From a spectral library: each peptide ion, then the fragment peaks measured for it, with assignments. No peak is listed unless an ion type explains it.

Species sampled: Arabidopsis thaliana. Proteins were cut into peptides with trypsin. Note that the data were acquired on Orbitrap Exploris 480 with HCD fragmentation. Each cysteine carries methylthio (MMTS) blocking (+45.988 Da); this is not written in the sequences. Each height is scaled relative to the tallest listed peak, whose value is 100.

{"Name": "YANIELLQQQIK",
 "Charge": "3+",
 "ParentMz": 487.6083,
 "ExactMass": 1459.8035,
 "peaks": {"644.374": [100, "y(5)"],"136.076": [95, "imm(Y)"],"627.348": [89, "y(5)-17"],"349.151": [77, "b(3)"],"147.113": [60, "y(1)"],"757.459": [55, "y(6)"],"591.279": [50, "b(5)"],"516.314": [43, "y(4)"],"129.103": [42, "y(1)-18"],"200.140": [38, "int(NI-28)"],"462.236": [38, "b(4)"],"207.114": [33, "a(2)"],"434.241": [33, "a(4)"],"499.289": [32, "y(4)-17"],"130.086": [32, "y(1)-17"],"704.362": [30, "b(6)"],"235.108": [29, "b(2)"],"574.252": [27, "b(5)-17"],"257.125": [27, "int(QQ)"],"228.135": [24, "int(NI)"],"357.177": [24, "int(NIE)"],"243.134": [23, "int(IE)"],"260.198": [23, "y(2)"],"371.230": [23, "y(3)-17"],"498.307": [22, "y(4)-18"],"870.541": [21, "y(7)"],"186.088": [18, "int(AN)"],"687.334": [18, "b(6)-17"],"215.140": [17, "int(IE-28)"],"388.257": [16, "y(3)"],"242.151": [16, "int(LQ)"],"428.215": [15, "int(ANIE)"],"385.184": [13, "int(QQQ)"],"370.246": [13, "y(3)-18"],"498.266": [13, "int(LQQQ)"],"999.587": [11, "y(8)"],"370.210": [11, "int(LQQ)"],"740.432": [11, "y(6)-17"],"563.286": [10, "a(5)"],"356.219": [9, "int(IEL)"]}}
Match probability: 99%

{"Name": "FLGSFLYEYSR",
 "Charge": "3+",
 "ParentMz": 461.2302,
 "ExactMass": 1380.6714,
 "peaks": {"136.076": [100, "imm(Y)"],"717.322": [47, "y(5)"],"554.259": [43, "y(4)"],"425.215": [43, "y(3)"],"120.081": [42, "imm(F)"],"233.166": [18, "a(2)"],"175.120": [17, "y(1)"],"261.161": [14, "b(2)"],"265.120": [13, "int(YE-28)"],"293.113": [9, "int(YE)"],"405.213": [9, "b(4)"],"536.249": [8, "y(4)-18"],"245.125": [8, "y(2)-17"],"262.152": [8, "y(2)"],"830.404": [7, "y(6)"]}}
Match probability: 99%